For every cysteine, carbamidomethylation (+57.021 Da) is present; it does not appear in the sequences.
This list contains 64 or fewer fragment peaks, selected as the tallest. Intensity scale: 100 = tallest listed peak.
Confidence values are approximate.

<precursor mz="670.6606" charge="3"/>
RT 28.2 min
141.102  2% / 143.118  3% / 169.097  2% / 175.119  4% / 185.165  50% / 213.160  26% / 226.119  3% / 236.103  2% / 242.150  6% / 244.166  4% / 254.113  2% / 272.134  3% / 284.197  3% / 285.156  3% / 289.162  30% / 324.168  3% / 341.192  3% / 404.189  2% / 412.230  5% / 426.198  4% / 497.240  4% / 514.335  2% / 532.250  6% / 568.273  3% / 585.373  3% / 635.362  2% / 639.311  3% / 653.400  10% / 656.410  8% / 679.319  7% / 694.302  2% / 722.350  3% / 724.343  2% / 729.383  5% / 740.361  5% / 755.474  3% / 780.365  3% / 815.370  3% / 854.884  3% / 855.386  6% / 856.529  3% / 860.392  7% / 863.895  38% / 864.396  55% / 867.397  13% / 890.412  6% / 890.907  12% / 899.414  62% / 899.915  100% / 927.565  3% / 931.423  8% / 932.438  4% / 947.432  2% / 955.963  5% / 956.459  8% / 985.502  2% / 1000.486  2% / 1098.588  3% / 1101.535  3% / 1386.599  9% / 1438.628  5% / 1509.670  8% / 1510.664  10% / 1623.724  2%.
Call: VIAPSRPGYSDSTFQDNR
ID confidence: almost certain
Modifications: none | Bond coverage: 12 of 17 | Protein: AB hydrolase-1 domain-containing protein (FUG_LOCUS114638, A0A2H3FM35) | Residues: 59-76 | Species: Gibberella zeae | Order not fixed by the main ion series: S5-R6, P7-D11
Peak annotations: 175.119 = y(1) +R | 289.162 = y(2) +N | 404.189 = y(3) +D | 532.250 = y(4) +Q | 679.319 = y(5) +F | 780.365 = y(6) +T | 867.397 = y(7) +S | 1386.599 = y(12) | 815.370 = y(14)^2 +SR | 863.895 = y(15)^2 +P | 899.414 = y(16)^2 +A | 955.963 = y(17)^2 +I | 213.160 = b(2) +VI | 284.197 = b(3) +A | 272.134 = y(2)-NH3 | 854.884 = y(15)-H2O^2 | 855.386 = y(15)-NH3^2 | 890.412 = y(16)-H2O^2 | 890.907 = y(16)-NH3^2 | 185.165 = a(2) | 141.102 = internal AP-CO | 169.097 = internal AP | 341.192 = internal PSR | 412.230 = internal APSR | 864.396 = y(15)^2 13C | 899.915 = y(16)^2 13C | 956.459 = y(17)^2 13C

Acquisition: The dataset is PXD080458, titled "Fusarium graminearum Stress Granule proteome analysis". Material from Fusarium graminearum was analysed. Experimental condition: extract: stress granule-enriched fraction. Cleaved with trypsin. The mass spectrometer was Q Exactive.